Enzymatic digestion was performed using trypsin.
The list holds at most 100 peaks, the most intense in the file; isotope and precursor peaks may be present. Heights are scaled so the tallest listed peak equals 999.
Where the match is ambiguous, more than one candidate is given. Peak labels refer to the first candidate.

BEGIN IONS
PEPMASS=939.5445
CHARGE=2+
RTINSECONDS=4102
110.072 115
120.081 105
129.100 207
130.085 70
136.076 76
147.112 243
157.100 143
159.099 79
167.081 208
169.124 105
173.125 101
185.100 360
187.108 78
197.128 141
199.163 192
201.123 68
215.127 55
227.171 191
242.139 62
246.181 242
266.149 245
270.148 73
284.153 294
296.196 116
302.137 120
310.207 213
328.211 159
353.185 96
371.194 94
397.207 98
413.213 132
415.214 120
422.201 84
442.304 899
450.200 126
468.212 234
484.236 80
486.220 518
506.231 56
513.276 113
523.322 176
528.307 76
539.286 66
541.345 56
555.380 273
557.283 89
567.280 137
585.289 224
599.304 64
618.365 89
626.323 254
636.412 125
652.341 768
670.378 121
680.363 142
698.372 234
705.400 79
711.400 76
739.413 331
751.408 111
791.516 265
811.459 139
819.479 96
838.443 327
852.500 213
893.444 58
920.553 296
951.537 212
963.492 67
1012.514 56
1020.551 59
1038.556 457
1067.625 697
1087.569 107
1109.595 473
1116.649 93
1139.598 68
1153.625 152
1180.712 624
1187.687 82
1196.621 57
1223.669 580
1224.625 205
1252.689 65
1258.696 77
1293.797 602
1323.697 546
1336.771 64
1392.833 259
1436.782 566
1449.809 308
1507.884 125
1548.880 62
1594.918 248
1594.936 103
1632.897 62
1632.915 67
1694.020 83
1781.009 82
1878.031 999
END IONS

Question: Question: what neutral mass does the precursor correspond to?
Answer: It is 1877.074 Da, since (m/z − 1.00728) × 2 gives that value.

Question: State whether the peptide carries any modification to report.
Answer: None to report.

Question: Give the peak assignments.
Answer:
y1 147.112
y2 246.181
y4 442.304
y7 791.516
y8 920.553
y9 1067.625
y10 1180.712
y11 1293.797
y13 1507.884
y14 1594.918
y16 1781.009
b4 371.194
b5 486.220
b6 585.289
b7 698.372
b8 811.459
b10 1087.569
b11 1224.625
b12 1323.697
b13 1436.782
b15 1632.897
y1-17 130.085
b2-18 167.081
b3-18 266.149
b4-18 353.185
b5-18 468.212
b6-18 567.280
b7-18 680.363
a2 157.100
a7 670.378
int. SV 187.108
int. PV 197.128
int. PVV 296.196
int. VSD 302.137
imm(H) 110.072
imm(F) 120.081

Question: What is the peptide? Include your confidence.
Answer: PSVSDVLLFEHVLPVVK (99%)